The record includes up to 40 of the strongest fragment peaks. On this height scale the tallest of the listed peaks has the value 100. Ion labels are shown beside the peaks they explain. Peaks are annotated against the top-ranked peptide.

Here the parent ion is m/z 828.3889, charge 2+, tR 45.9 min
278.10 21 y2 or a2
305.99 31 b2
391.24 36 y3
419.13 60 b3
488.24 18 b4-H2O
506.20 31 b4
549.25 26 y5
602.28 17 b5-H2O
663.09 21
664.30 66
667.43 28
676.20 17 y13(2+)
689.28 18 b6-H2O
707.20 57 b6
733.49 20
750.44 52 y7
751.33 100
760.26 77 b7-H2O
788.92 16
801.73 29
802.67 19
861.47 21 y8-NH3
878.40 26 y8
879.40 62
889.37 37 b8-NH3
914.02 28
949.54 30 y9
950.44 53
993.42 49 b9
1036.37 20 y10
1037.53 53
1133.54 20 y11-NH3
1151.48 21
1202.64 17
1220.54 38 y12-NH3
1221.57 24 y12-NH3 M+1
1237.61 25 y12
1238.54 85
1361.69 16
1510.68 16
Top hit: (fo)-NYISNSAQSNGTLMK (confidence 0.90)
Matched intensity: 54%
Bonds covered: 10 of 14
Measured neutral mass: 1654.763 Da
Residues whose order the peaks leave open: N1-Y2, G11-T12, L13-K15

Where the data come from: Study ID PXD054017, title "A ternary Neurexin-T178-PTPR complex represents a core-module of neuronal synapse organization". Species in the dataset: Mus musculus and Rattus norvegicus. Sample details: material: brain membrane fraction; treatment: affinity purification with anti-NRX1-3; method: Orbitrap Elite, CID top10. The digest was prepared with trypsin. Fragmentation | CID. Fragments were measured at unit resolution, so match them within 0.5 m/z.